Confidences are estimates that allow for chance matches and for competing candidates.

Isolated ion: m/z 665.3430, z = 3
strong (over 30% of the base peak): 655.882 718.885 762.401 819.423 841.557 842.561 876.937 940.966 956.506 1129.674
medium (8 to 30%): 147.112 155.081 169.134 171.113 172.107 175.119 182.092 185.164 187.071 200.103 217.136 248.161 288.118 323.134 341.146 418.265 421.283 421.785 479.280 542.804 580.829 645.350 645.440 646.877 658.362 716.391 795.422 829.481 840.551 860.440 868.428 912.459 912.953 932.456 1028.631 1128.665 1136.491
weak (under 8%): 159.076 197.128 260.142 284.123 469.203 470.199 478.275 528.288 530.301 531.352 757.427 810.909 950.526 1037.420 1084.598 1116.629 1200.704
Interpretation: IGADNSFESIYLRPANAR [firm]
PTMs: none | Formula: C87H136N26O28 | Calculated monoisotopic mass: 1993.0017 Da | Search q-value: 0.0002 | Protein: DUF1080 domain-containing protein (Pden_0210, A1AYI0) | Location: 82-99 | Species: Paracoccus denitrificans | Neutral mass: 1993.007 Da | Order taken from the database: S9-R13, P14-A17
Peaks accounted for: 175.12 [y(1)]; 528.29 [y(5)]; 580.83 [y(10)++]; 645.35 [y(11)++]; 718.89 [y(12)++]; 762.40 [y(13)++]; 819.42 [y(14)++]; 876.94 [y(15)++]; 912.46 [y(16)++]; 940.97 [y(17)++]; 171.11 [b(2)]; 810.91 [y(14)-NH3++]; 868.43 [y(15)-NH3++]; 932.46 [y(17)-NH3++]; 912.95 [y(16)++ isotope]

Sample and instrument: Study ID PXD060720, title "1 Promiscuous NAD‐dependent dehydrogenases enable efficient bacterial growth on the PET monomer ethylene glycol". Species: Paracoccus denitrificans SD1. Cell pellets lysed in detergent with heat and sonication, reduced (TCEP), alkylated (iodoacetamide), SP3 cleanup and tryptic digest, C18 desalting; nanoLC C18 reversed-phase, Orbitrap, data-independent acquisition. Sample details: material: cells. Cleaved with trypsin. Precursors were fragmented using HCD; instrument: Orbitrap Exploris 480.